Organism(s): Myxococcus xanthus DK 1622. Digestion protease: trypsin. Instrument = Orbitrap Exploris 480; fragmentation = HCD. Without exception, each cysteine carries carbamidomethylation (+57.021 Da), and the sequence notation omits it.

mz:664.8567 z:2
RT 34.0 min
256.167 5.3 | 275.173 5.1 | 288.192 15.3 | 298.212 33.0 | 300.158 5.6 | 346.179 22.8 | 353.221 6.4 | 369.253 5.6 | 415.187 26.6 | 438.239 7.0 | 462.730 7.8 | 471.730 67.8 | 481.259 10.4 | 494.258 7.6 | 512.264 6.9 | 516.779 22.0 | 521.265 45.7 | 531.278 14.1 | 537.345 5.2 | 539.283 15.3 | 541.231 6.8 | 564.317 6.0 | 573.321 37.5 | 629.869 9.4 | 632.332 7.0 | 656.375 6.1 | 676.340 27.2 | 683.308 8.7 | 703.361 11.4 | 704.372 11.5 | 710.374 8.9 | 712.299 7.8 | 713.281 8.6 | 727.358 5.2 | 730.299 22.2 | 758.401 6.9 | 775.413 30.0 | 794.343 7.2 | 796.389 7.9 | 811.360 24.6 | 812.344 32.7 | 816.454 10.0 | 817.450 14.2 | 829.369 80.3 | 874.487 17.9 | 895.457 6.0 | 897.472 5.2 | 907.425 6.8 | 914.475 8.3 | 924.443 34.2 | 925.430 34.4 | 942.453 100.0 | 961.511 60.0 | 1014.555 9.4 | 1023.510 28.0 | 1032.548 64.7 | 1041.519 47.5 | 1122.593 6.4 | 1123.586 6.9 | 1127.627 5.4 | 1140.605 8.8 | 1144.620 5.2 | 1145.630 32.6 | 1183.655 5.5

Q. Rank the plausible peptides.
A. QSVNEGDVLVVLG
Probability correct: 99%

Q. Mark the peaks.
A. y3 = 288.192; y4-H2O = 369.253; b5-NH3 = 541.231; b7-H2O = 712.299; b7-NH3 = 713.281; b7 = 730.299; b8-H2O = 811.360; b8-NH3 = 812.344; b8 = 829.369; b9-H2O = 924.443; b9-NH3 = 925.430; b9 = 942.453; y10 = 1014.555; b10-H2O = 1023.510; b10 = 1041.519; b11-H2O = 1122.593; b11-H2O M+1 = 1123.586; b11 = 1140.605

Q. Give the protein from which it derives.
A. Biotin/lipoic acid binding domain protein (MXAN_5594, Q1D0U0), residues 58 to 70.

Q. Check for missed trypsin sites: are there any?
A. None present.